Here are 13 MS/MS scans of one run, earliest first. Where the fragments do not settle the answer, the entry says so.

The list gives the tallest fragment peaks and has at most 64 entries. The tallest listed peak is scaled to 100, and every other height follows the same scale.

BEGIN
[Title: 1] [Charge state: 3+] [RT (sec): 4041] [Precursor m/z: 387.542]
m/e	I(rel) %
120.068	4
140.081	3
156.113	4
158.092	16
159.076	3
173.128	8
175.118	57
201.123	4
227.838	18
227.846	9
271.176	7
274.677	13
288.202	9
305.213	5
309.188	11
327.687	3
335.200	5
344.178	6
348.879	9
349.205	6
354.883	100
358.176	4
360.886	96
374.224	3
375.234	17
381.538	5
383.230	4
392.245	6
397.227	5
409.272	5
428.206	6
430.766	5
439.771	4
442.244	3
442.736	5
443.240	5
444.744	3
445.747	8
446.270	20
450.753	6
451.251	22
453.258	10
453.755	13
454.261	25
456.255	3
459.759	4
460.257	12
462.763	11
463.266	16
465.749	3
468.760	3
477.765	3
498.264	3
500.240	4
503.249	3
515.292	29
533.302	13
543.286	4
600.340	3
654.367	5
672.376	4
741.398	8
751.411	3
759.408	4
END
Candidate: [+304.2071]-SRS[+79.9663]ASLR (confidence 85%); alternatively [+304.2071]-S[+79.9663]RSASLR (confidence 15%)
Ion assignments (first sequence):
- 354.883: precursor-H3PO4(3+)
- 175.118: y1
- 515.292: y5-H3PO4
- 446.270: y4
- 375.234: y3
- 158.092: y1-NH3
- 274.677: b2(2+)
- 309.188: b3-H3PO4(2+)
- 288.202: y2
- 173.128: int. SL-CO
- 271.176: y2-NH3
- 392.245: b1
- 428.206: b5-H2O(2+)
- 381.538: precursor-H2O(3+)
- 305.213: whole tag
- 358.176: b3(2+)
- 201.123: int. SL
- 159.076: int. AS

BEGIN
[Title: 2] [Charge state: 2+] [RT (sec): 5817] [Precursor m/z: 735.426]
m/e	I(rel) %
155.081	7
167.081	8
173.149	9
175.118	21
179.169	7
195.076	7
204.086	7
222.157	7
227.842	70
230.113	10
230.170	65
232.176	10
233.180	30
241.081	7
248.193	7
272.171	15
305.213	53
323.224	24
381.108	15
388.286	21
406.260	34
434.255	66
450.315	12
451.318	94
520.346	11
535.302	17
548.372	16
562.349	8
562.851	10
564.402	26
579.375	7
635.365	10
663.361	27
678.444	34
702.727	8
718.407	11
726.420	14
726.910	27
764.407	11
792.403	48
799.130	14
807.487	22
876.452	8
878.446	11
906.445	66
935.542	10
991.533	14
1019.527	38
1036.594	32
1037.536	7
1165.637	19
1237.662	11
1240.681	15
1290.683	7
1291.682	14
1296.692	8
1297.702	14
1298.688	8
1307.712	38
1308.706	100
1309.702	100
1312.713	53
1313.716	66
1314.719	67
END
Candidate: [+304.2071]-ETQENIK[+304.2071] (confidence 99%)
Ion assignments:
- 451.318: y1
- 434.255: b1
- 906.445: b5
- 305.213: whole tag
- 792.403: b4
- 1019.527: b6
- 406.260: a1
- 678.444: y3
- 1036.594: y6
- 663.361: b3
- 726.910: precursor-NH3(2+)
- 564.402: y2
- 807.487: y4
- 535.302: b2
- 726.420: precursor-H2O(2+)
- 991.533: a6
- 878.446: a5
- 764.407: a4
- 935.542: y5
- 635.365: a3

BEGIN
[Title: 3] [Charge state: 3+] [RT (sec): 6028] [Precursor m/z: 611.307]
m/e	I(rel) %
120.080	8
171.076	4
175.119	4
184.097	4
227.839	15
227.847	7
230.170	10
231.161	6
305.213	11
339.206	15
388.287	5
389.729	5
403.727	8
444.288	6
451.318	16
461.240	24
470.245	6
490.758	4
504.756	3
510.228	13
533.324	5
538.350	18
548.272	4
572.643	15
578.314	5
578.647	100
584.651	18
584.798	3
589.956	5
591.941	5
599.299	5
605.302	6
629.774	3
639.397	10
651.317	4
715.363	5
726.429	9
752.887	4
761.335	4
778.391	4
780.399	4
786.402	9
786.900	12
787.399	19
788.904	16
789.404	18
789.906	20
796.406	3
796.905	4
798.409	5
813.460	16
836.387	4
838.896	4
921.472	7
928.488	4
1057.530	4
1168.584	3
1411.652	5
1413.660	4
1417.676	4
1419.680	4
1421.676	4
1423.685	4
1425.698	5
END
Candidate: [+304.2071]-RFS[+79.9663]EDSSTSK[+304.2071] (confidence 99%)
Ion assignments:
- 578.647: precursor-H3PO4(3+)
- 461.240: b5-H3PO4(2+)
- 538.350: y2
- 813.460: y5
- 451.318: y1
- 339.206: b3-H3PO4(2+)
- 510.228: b5(2+)
- 305.213: whole tag
- 639.397: y3
- 726.429: y4
- 403.727: b4-H3PO4(2+)
- 120.080: imm. F
- 921.472: b5-H3PO4
- 231.161: b1(2+)
- 605.302: precursor-H2O(3+)
- 928.488: y6
- 1057.530: y7
- 548.272: b7-H3PO4(2+)
- 504.756: b6-H3PO4(2+)

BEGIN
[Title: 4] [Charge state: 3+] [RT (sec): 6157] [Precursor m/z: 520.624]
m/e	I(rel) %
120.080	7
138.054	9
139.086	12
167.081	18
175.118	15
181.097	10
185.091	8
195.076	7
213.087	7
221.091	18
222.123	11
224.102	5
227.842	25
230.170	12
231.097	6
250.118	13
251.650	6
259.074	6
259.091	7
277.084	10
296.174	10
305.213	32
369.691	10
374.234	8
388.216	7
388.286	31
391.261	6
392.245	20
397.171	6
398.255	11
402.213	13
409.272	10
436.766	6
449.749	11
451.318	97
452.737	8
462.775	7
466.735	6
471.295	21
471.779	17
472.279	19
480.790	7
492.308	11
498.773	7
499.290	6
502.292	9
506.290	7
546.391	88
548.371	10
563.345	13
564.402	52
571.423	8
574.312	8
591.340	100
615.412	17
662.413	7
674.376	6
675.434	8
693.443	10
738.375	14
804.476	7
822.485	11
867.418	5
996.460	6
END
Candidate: [+304.2071]-SQAM[+15.9949]EELK[+304.2071] (confidence 99%)
Ion assignments:
- 591.340: b3
- 451.318: y1
- 546.391: y2-H2O
- 564.402: y2
- 305.213: whole tag
- 392.245: b1
- 738.375: b4
- 563.345: a3
- 822.485: y4
- 492.308: a2
- 693.443: y3
- 502.292: b2-H2O
- 675.434: y3-H2O
- 574.312: b3-NH3
- 804.476: y4-H2O
- 674.376: b4-CH4SO
- 996.460: b6
- 499.290: precursor-CH4SO(3+)
- 867.418: b5

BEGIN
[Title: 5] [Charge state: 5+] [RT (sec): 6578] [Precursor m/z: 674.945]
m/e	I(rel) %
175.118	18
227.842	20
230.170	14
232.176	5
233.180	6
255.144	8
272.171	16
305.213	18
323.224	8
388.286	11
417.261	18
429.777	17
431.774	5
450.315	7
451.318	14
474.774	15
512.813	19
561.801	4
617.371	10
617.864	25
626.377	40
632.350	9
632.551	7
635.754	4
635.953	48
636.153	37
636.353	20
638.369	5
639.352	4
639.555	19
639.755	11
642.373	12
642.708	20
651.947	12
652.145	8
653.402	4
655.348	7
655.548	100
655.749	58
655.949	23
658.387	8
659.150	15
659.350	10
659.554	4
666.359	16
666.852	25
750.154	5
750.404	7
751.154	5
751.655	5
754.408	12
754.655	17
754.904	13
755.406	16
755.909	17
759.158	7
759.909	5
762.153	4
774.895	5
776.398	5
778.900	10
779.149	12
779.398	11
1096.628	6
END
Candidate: [+304.2071]-K[+304.2071]S[+79.9663]S[+79.9663]SISEEK[+304.2071]GDSDDEK[+304.2071]PR (confidence 10%); alternatively [+304.2071]-K[+304.2071]SS[+79.9663]S[+79.9663]ISEEK[+304.2071]GDSDDEK[+304.2071]PR (confidence 5%); alternatively [+304.2071]-K[+304.2071]S[+79.9663]SS[+79.9663]ISEEK[+304.2071]GDSDDEK[+304.2071]PR (confidence 5%); alternatively [+304.2071]-K[+304.2071]SS[+79.9663]SIS[+79.9663]EEK[+304.2071]GDSDDEK[+304.2071]PR (confidence 5%)
Ion assignments (first sequence):
- 417.261: y4(2+)
- 305.213: whole tag
- 175.118: y1
- 272.171: y2
- 474.774: y5(2+)
- 255.144: y2-NH3
- 655.348: precursor-H3PO4(5+)

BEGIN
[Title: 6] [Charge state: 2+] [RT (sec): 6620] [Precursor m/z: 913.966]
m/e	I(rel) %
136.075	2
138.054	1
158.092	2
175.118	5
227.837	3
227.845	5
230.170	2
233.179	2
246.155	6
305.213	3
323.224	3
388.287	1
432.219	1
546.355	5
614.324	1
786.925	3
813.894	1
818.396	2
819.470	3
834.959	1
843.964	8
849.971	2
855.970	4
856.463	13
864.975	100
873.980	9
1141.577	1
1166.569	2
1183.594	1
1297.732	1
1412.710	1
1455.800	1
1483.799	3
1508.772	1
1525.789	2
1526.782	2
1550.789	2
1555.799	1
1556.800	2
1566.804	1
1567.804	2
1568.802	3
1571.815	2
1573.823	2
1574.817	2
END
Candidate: [+42.0106]-AK[+304.2071]PC[+57.0215]GVRLS[+79.9663]GEAR (confidence 90%)
Ion assignments:
- 864.975: precursor-H3PO4(2+)
- 246.155: y2
- 175.118: y1
- 546.355: b2
- 305.213: whole tag
- 1483.799: b11-H3PO4
- 818.396: b12-NH3(2+)
- 158.092: y1-NH3
- 432.219: y4
- 1183.594: y11-H3PO4
- 1297.732: b9-H3PO4
- 614.324: y6-H3PO4

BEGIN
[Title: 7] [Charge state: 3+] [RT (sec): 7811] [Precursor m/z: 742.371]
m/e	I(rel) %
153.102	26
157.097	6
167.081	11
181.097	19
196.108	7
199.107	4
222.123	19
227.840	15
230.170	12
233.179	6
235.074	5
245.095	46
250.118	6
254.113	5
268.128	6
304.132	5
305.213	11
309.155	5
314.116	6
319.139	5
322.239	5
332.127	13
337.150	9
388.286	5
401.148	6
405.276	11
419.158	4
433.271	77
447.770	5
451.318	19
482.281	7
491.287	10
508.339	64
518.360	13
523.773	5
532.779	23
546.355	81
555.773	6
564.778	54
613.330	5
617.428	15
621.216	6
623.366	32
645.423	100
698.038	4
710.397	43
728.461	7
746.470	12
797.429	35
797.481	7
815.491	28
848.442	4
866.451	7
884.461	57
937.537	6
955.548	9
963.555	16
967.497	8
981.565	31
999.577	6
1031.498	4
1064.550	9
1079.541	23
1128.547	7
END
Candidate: [+304.2071]-QLVTS[+79.9663]PSPM[+15.9949]SSSDGK[+304.2071] (confidence 95%)
Ion assignments:
- 645.423: b3
- 546.355: b2
- 433.271: b1
- 508.339: y2
- 884.461: y6
- 564.778: y8(2+)
- 245.095: int. PM[+15.9949]
- 710.397: y4
- 797.429: y5
- 623.366: y3
- 815.491: b5-H3PO4
- 1079.541: b7-H2O
- 532.779: y8-CH4SO(2+)
- 451.318: y1
- 617.428: a3
- 518.360: a2
- 332.127: int. SPM[+15.9949]
- 746.470: b4
- 305.213: whole tag
- 405.276: a1
- 1064.550: y8-CH4SO
- 967.497: y7-CH4SO
- 866.451: y6-H2O
- 728.461: b4-H2O
- 1128.547: y8
- 555.773: y8-H2O(2+)
- 999.577: b7-H3PO4
- 314.116: int. SPM[+15.9949]-H2O
- 621.216: int. PM[+15.9949]SSSD
- 235.074: int. M[+15.9949]S
- 419.158: int. SPM[+15.9949]S
- 1031.498: y7

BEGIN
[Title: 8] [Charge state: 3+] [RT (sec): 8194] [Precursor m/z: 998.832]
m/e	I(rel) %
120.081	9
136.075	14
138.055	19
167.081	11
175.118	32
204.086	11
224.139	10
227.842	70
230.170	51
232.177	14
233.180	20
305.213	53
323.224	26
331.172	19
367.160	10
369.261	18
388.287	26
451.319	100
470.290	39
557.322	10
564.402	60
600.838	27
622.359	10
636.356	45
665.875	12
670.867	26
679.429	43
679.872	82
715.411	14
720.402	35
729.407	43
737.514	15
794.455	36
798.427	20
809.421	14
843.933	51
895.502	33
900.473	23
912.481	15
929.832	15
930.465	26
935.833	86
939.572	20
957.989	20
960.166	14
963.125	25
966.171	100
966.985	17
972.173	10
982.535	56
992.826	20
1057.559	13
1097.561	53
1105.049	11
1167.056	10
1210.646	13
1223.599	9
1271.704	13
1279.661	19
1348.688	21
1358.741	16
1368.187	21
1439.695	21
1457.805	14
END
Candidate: [+304.2071]-K[+304.2071]SDSSSASVC[+57.0215]S[+79.9663]IDSTDDLK[+304.2071] (confidence 99%)
Ion assignments:
- 451.319: y1
- 966.171: precursor-H3PO4(3+)
- 679.872: b8(2+)
- 564.402: y2
- 982.535: y6
- 1097.561: y7
- 305.213: whole tag
- 843.933: b11-H3PO4(2+)
- 636.356: b7(2+)
- 679.429: y3
- 729.407: b9(2+)
- 470.290: b3(2+)
- 794.455: y4
- 720.402: b9-H2O(2+)
- 895.502: y5
- 600.838: b6(2+)
- 670.867: b8-H2O(2+)
- 900.473: b12-H3PO4(2+)
- 1439.695: y10-H3PO4
- 957.989: b13-H3PO4(2+)
- 992.826: precursor-H2O(3+)
- 939.572: b3
- 1279.661: y9-H3PO4
- 369.261: b1(2+)
- 1358.741: b8
- 737.514: b1
- 809.421: b10(2+)
- 1457.805: b9
- 1210.646: y8
- 1271.704: b7
- 557.322: b5(2+)
- 1167.056: b17-H3PO4(2+)
- 1223.599: b18-H3PO4(2+)

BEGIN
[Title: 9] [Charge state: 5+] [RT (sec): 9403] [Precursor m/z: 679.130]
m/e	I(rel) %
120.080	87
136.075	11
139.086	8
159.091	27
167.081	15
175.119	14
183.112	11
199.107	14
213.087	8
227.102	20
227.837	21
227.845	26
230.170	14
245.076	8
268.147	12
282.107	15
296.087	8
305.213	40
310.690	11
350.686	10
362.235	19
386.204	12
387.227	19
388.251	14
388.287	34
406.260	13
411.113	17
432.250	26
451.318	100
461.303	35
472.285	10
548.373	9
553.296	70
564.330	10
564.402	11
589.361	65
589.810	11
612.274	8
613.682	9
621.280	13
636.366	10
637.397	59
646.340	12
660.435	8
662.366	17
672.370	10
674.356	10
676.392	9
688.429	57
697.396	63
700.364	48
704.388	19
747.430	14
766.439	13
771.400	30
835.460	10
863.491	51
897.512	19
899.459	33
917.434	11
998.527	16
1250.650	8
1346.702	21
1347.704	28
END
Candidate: [+304.2071]-TM[+15.9949]FAQVES[+79.9663]DDEEAK[+304.2071]NEPEWK[+304.2071] (confidence 99%)
Ion assignments:
- 451.318: y1
- 120.080: imm. F
- 553.296: b2
- 637.397: y2
- 863.491: y4
- 700.364: b3
- 305.213: whole tag
- 899.459: b5
- 771.400: b4
- 159.091: imm. W
- 432.250: y4(2+)
- 227.102: int. EP
- 998.527: b6
- 199.107: int. EP-CO
- 747.430: int. EAK[+304.2071]N
- 406.260: b1
- 766.439: y3
- 310.690: y2-NH3(2+)
- 636.366: b3-CH4SO
- 672.370: a3
- 835.460: b5-CH4SO
- 676.392: int. K[+304.2071]NE
- 245.076: int. DE

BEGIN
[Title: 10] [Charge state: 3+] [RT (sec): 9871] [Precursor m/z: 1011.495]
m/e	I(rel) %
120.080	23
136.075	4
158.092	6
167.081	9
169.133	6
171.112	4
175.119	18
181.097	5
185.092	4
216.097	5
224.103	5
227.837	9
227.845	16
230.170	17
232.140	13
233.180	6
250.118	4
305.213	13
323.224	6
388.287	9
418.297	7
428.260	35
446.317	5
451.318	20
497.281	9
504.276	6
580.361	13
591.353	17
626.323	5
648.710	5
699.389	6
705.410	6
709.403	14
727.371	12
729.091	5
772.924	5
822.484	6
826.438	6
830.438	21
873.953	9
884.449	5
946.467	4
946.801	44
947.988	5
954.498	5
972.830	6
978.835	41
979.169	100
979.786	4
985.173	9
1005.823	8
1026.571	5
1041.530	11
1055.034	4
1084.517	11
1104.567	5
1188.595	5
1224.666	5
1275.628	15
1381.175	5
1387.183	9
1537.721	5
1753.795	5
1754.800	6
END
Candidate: [+304.2071]-LK[+304.2071]ESDSEFDSFSQVTES[+79.9663]PVGR (confidence 99%)
Ion assignments:
- 979.169: precursor-H3PO4(3+) iso1
- 978.835: precursor-H3PO4(3+)
- 428.260: y4
- 120.080: imm. F
- 830.438: b9(2+)
- 175.119: y1
- 591.353: b5(2+)
- 1275.628: y12-H3PO4
- 305.213: whole tag
- 232.140: y2
- 727.371: y7-H3PO4
- 1041.530: y10-H3PO4
- 873.953: b10(2+)
- 497.281: y5-H3PO4
- 1005.823: precursor-NH3(3+)
- 418.297: b1
- 826.438: y8-H3PO4
- 1754.800: y16-H3PO4 iso1
- 158.092: y1-NH3
- 699.389: b7(2+)
- 626.323: y6-H3PO4
- 1104.567: b14(2+)
- 1753.795: y16-H3PO4
- 1188.595: y11-H3PO4
- 216.097: int. SQ
- 954.498: y9-H3PO4
- 772.924: b8(2+)
- 1537.721: y14-H3PO4
- 1055.034: b13(2+)

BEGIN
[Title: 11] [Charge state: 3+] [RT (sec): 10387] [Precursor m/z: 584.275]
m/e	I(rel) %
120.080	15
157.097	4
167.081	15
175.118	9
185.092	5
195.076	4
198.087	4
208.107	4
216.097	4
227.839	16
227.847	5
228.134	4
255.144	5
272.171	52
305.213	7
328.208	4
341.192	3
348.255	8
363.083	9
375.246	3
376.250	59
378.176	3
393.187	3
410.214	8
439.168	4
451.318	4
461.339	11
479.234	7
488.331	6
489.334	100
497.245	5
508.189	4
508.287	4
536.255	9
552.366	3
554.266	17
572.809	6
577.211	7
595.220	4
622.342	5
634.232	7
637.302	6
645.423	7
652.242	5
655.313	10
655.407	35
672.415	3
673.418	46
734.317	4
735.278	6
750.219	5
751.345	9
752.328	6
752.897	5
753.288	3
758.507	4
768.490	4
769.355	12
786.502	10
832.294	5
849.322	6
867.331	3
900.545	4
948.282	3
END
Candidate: [+304.2071]-ALPSLNTGSS[+79.9663]S[+79.9663]PR (confidence 85%); alternatively [+304.2071]-ALPSLNTGS[+79.9663]SS[+79.9663]PR (confidence 10%)
Ion assignments (first sequence):
- 489.334: b2
- 376.250: b1
- 272.171: y2
- 673.418: b4
- 655.407: b4-H2O
- 167.081: int. PS-H2O
- 461.339: a2
- 786.502: b5
- 175.118: y1
- 348.255: a1
- 645.423: a4
- 305.213: whole tag
- 185.092: int. PS
- 255.144: y2-NH3
- 652.242: y6-H3PO4
- 750.219: y6
- 216.097: int. NT
- 758.507: a5
- 198.087: int. NT-H2O
- 439.168: y3
- 900.545: b6
- 595.220: y5-H3PO4
- 508.189: y4-H3PO4
- 228.134: int. LN
- 768.490: b5-H2O
- 157.097: int. PS-CO
- 341.192: y3-H3PO4
- 867.331: y8-H3PO4
- 753.288: y7-H3PO4
- 948.282: y8-NH3

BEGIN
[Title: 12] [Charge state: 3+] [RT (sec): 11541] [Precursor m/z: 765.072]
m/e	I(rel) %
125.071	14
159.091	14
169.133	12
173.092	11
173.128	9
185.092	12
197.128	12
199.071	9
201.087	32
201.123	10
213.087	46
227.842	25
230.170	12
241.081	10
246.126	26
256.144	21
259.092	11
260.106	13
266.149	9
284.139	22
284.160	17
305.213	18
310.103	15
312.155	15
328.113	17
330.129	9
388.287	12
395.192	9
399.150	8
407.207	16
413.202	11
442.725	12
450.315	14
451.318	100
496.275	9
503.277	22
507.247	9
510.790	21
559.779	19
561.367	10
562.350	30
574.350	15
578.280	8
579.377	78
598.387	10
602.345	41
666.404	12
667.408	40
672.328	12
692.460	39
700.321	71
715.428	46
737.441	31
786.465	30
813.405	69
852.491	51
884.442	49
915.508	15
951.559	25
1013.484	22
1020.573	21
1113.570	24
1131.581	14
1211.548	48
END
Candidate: [+304.2071]-S[+79.9663]EVLAEESIVC[+57.0215]LQK[+304.2071] (confidence 99%)
Ion assignments:
- 451.318: y1
- 579.377: y2
- 700.321: b3
- 813.405: b4
- 852.491: y4
- 884.442: b5
- 1211.548: b8-H2O
- 715.428: b4-H3PO4
- 602.345: b3-H3PO4
- 692.460: y3
- 201.087: int. AE
- 562.350: y2-NH3
- 786.465: b5-H3PO4
- 951.559: y5
- 503.277: b2-H3PO4
- 1013.484: b6
- 305.213: whole tag
- 915.508: b6-H3PO4
- 1131.581: b8-H3PO4
- 260.106: int. VC[+57.0215]
- 672.328: a3
- 173.092: int. AE-CO
- 259.092: int. EE
- 201.123: int. SI
- 241.081: int. EE-H2O
- 561.367: y2-H2O
- 173.128: int. SI-CO
- 330.129: int. AEE

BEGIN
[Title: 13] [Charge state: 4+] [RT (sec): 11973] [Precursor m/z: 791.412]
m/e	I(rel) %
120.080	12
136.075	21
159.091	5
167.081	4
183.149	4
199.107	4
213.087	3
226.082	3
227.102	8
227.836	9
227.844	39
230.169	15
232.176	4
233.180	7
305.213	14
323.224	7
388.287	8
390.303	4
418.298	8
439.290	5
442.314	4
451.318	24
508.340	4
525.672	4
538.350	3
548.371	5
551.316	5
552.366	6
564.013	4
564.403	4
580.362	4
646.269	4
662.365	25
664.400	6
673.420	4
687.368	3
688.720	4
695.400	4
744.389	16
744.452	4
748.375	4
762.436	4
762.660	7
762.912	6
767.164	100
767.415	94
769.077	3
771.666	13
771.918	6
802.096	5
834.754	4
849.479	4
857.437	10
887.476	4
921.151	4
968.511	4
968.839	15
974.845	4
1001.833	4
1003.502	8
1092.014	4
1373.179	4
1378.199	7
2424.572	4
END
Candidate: [+304.2071]-IEDVGS[+79.9663]DEEDDSGK[+304.2071]DK[+304.2071]K[+304.2071] (confidence 65%); alternatively [+304.2071]-IEDVGSDEEDDS[+79.9663]GK[+304.2071]DK[+304.2071]K[+304.2071] (confidence 25%)
Ion assignments (first sequence):
- 662.365: b3
- 451.318: y1
- 305.213: whole tag
- 418.298: b1
- 525.672: y6(3+)
- 564.013: y7(3+)
- 442.314: y2(2+)
- 887.476: b6-H3PO4
- 390.303: a1

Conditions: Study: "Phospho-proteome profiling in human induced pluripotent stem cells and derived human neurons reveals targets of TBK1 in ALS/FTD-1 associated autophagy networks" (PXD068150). The sample was obtained from Homo sapiens. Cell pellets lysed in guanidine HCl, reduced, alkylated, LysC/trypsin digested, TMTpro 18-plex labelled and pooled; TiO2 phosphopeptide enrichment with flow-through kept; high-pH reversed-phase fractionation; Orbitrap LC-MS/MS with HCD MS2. Sample details: method: TMTpro 18-plex, Orbitrap HCD MS2. Digestion of the proteins employed trypsin. The peptide ions were fragmented by HCD.